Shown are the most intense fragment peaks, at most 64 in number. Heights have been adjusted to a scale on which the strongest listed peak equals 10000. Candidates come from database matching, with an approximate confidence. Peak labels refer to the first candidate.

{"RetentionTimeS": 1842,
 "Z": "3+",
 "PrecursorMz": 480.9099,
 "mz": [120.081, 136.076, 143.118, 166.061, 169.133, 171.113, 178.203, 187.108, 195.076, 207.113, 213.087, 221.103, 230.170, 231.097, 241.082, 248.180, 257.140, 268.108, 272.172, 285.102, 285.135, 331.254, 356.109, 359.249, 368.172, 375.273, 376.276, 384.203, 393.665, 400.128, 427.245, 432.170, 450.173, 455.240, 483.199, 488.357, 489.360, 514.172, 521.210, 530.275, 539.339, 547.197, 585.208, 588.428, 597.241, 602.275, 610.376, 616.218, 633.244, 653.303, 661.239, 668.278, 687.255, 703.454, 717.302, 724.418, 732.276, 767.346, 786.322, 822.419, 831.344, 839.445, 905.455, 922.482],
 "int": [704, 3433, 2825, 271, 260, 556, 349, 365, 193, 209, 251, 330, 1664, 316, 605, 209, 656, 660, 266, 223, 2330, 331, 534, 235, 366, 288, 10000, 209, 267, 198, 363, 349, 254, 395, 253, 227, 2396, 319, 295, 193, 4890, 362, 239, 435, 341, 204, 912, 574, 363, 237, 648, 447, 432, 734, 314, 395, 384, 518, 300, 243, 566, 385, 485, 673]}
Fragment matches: Imm-F 120.081, Imm-Y 136.076, a2 143.118, b2 171.113, intact tag 230.170, internal FH-CO 257.140, internal HM(ox) 285.102, internal FH 285.135, y1-NH3 359.249, y1 376.276, internal VFH 384.203, internal HM(ox)D 400.128, a4 427.245, internal FHM(ox) 432.170, b4 455.240, internal HM(ox)DN 514.172, y2 539.339, internal FHM(ox)D 547.197, b5 602.275, y3 610.376, b6-CH4SO 653.303, b6 717.302, y4 724.418, b7-CH4SO 767.346, y5-NH3 822.419, b7 831.344, y5 839.445, y6-CH4SO 922.482
Shortlist:
  AVFHM(ox)DNAYK(tmt): almost certain, 99%
Mods: oxidation on M5 and a TMT 6/10/11-plex tag on K10 | Explained intensity: 69% | Cleavages seen: 7 of 9 | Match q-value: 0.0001 | Species: Mus musculus | Measured neutral mass: 1439.708 Da

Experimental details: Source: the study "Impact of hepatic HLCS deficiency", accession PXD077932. Sample from Mus musculus. Conditions of this sample: run type: fraction series; material: liver; genotype: Hlcs floxed; time: 24 h fasted; tmt mix: eGFP-injected control and iCre-injected Hlcs liver knockout; fraction: 19. The sample was digested using trypsin. These are HCD spectra acquired on Orbitrap Fusion Lumos.